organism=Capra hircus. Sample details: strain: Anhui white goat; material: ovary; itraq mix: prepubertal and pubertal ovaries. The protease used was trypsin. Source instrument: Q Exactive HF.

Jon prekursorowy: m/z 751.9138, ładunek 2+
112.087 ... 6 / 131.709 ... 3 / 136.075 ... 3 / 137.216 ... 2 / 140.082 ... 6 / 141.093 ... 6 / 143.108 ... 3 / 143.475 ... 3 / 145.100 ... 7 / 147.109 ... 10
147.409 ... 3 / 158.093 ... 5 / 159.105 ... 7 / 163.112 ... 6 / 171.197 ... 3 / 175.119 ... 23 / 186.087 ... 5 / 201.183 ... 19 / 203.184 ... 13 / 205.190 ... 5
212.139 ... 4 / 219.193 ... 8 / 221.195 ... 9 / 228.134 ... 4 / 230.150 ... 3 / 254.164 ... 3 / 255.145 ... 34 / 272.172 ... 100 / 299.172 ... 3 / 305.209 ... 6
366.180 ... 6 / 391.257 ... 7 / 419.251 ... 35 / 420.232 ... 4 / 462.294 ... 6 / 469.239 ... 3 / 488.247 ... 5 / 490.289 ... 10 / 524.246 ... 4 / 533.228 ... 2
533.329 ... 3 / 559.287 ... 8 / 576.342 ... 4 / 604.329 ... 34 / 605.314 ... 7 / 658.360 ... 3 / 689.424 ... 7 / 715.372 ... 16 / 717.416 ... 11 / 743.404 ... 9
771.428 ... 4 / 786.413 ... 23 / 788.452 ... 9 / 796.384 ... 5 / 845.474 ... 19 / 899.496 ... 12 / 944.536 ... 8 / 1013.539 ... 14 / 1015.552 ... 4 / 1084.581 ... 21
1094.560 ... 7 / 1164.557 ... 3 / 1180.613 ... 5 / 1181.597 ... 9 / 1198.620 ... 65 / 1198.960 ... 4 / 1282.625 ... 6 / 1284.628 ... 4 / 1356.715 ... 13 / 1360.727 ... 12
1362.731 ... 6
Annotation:
- y(1) +R, 175.119
- y(2) +P, 272.172
- y(4) +SE, 488.247
- y(5) +A, 559.287
- y(6) +V, 658.360
- y(7) +G, 715.372
- y(8) +A, 786.413
- y(9) +I, 899.496
- y(10) +N, 1013.539
- y(11) +A, 1084.581
- b(1) +(itraq8)-N, 419.251
- b(2) +A, 490.289
- b(3) +N, 604.329
- b(4) +I, 717.416
- b(5) +A, 788.452
- b(6) +G, 845.474
- b(7) +V, 944.536
- y(1)-NH3, 158.093
- y(2)-NH3, 255.145
- b(5)-NH3, 771.428
- a(1), 391.257
- a(2), 462.294
- a(3), 576.342
- a(4), 689.424
- precursor-NH3^2, 743.404
- AN internal, 186.087
- NI internal, 228.134
- ANI internal, 299.172
- imm. R-NH3, 112.087
First choice: (itraq8)-NANIAGVASEPR
P(correct): 99%
PTMs: an iTRAQ 8-plex tag on the N-terminus | Chemical formula: C56[13C]7H107N20[15N]O21 | Precursor mass error: -1.7 ppm | From protein: 5'-deoxynucleotidase HDDC2 (HDDC2, A0A452EMF7) | Residues: 193-204 | Organism: Capra hircus | Neutral mass: 1501.813 Da | Stretches of unproven order: S9-E10